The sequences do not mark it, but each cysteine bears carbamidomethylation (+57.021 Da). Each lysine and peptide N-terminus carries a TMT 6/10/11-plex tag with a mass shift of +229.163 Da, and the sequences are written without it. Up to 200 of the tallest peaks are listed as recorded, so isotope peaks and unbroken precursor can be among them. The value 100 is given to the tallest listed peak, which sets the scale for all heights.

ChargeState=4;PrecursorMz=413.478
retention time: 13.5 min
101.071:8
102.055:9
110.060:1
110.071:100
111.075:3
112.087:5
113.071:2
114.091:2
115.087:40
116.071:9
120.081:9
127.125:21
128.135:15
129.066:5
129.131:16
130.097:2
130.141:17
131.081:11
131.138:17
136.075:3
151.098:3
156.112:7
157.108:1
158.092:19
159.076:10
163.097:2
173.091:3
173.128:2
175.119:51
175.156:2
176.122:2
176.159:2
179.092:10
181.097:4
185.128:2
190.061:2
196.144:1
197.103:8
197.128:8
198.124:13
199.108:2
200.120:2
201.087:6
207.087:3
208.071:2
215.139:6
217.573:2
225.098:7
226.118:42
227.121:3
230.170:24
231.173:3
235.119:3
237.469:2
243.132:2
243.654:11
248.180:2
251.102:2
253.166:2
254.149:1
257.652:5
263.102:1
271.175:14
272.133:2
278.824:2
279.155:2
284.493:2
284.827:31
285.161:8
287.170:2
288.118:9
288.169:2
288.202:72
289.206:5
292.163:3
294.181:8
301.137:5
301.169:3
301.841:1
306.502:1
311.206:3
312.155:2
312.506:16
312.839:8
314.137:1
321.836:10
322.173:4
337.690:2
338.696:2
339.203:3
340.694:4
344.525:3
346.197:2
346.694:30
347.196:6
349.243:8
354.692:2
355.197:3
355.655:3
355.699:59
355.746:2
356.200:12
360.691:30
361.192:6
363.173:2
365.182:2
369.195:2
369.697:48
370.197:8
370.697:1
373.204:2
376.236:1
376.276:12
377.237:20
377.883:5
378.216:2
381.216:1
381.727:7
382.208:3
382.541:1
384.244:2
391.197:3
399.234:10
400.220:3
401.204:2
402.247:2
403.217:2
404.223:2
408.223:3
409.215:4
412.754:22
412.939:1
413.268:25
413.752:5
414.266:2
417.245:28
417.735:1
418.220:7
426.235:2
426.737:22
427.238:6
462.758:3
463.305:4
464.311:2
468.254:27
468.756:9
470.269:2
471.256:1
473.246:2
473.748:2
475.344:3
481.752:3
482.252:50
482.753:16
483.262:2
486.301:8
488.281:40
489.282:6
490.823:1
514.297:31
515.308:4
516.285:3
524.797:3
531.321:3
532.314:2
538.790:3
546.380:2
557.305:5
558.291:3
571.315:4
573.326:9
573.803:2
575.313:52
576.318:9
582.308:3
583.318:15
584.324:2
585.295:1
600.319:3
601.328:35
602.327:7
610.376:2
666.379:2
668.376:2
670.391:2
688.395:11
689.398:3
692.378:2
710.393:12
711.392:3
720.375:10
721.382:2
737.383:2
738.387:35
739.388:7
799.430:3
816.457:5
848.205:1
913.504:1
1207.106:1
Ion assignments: y1+ +R (175.119); y2+ +I (288.202); y3+ +E (417.245); y4+ +A (488.281); y5+ +S (575.313); y6+ +I (688.395); y7+ +Q (816.457); y8+ +P (913.504); b1+ +F (377.237); b2+ +H (514.297); b2++ (257.652); b3+ +S (601.328); b3++ (301.169); b4+ +H (738.387); b4++ (369.697); b5++ +P (418.220); b6++ +Q (482.252); b6+++ (321.836); b7++ +I (538.790); b8++ +S (582.308); y1-H2O+ (157.108); y1-NH3+ (158.092); y2-NH3+ (271.175); y3-H2O+ (399.234); y3-NH3+ (400.220); y3-H2O++ (200.120); y4-H2O+ (470.269); y4-NH3+ (471.256); y5-H2O+ (557.305); y5-NH3+ (558.291); y6-H2O+ (670.391); y7-NH3+ (799.430); b3-H2O+ (583.318); b3-H2O++ (292.163); b4-H2O+ (720.375); b4-H2O++ (360.691); b6-H2O++ (473.246); b8-NH3++ (573.803); a1+ (349.243); a2+ (486.301); a4+ (710.393); int(SA-CO) (131.081); int(SA) (159.076); int(AE-CO) (173.091); int(HS-CO) (197.103); int(PQ-CO) (198.124); int(AE) (201.087); int(HS-H2O) (207.087); int(EI-CO) (215.139); int(HS) (225.098); int(PQ) (226.118); int(HP) (235.119); int(EI) (243.132); int(SAE) (288.118); int(PQI) (339.203); int(ISAE) (401.204); int(PQIS) (426.235); Q immonium (101.071); E immonium (102.055); H immonium (110.071); R-NH3 immonium (112.087); F immonium (120.081); tag ion (230.170); tag reporter (127.125); tag reporter (128.135); tag reporter (129.131); tag reporter (130.141); tag reporter (131.138); H immonium iso1 (111.075); y1+ iso1 (176.122); int(PQ) iso1 (227.121); tag ion iso1 (231.173); y2+ iso1 (289.206); b6+++ iso1 (322.173); b4-H2O++ iso1 (361.192); b4++ iso1 (370.197); b4++ iso2 (370.697); b6++ iso1 (482.753); y4+ iso1 (489.282); y5+ iso1 (576.318); b3-H2O+ iso1 (584.324); b3+ iso1 (602.327); y6+ iso1 (689.398); a4+ iso1 (711.392); b4-H2O+ iso1 (721.382); b4+ iso1 (739.388)
Proposed peptide: FHSHPQISAEIR [high]
Molecular formula: C71[13C]4H116N21[15N]O20
Calculated mass: 1649.8841 Da
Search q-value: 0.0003
Protein: Bystin like (BYSL, A0A8V1A650)
Residues: 397-408
Stretches of unproven order: none

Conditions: The specimen is from Gallus gallus. Conditions of this sample: strain: specific-pathogen-free chicken; material: bursa of Fabricius; fraction: 5. Proteins were cut into peptides with trypsin. The measurements used Q Exactive Plus as the mass spectrometer and HCD for fragmentation.